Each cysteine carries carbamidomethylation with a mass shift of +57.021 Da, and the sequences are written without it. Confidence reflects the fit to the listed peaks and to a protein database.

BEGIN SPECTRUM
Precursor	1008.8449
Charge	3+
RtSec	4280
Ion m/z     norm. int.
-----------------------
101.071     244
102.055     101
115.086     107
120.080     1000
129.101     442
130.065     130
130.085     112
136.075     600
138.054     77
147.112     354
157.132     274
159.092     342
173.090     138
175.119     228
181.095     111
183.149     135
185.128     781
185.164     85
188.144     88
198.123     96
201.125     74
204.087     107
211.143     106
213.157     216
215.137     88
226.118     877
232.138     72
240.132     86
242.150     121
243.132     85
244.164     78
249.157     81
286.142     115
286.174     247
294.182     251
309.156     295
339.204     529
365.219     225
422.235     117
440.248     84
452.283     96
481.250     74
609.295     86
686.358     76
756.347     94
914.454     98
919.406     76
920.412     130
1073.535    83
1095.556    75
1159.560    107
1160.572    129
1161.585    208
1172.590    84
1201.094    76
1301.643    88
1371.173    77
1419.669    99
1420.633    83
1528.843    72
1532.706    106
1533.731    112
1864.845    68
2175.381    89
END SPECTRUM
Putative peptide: IATPQIIM[Oxidation]NYAFLLEENKYFEDAFK 0.99
PTMs: oxidation on M8
Error: +4.6 ppm
Explained intensity: 53%
Residues the ladder does not order: I1-A2, P4-I6, I7-Y10, A11-L13, E15-K18, E21-D22
Labelled peaks:
147.112 → y1
294.182 → y2
365.219 → y3
609.295 → y5
756.347 → y6
919.406 → y7
1419.669 → y11
1532.706 → y12
1201.094 → y19++
185.128 → b2
286.174 → b3
1161.585 → b10
129.101 → y1-H2O
130.085 → y1-NH3
157.132 → a2
339.204 → internal PQI
440.248 → internal TPQI
452.283 → internal PQII
101.071 → Q immonium
102.055 → E immonium
120.080 → F immonium
136.075 → Y immonium

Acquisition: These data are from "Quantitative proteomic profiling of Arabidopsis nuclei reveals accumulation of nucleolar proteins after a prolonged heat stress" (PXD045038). The sample is from Arabidopsis thaliana. Sample details: strain: Col-0; material: seedling nuclei; time: 15-day-old seedlings; medium: MS medium with 1% sucrose; extract: nuclear protein extract. Proteolytic enzyme: trypsin. What were the spectra measured on? Q Exactive Plus.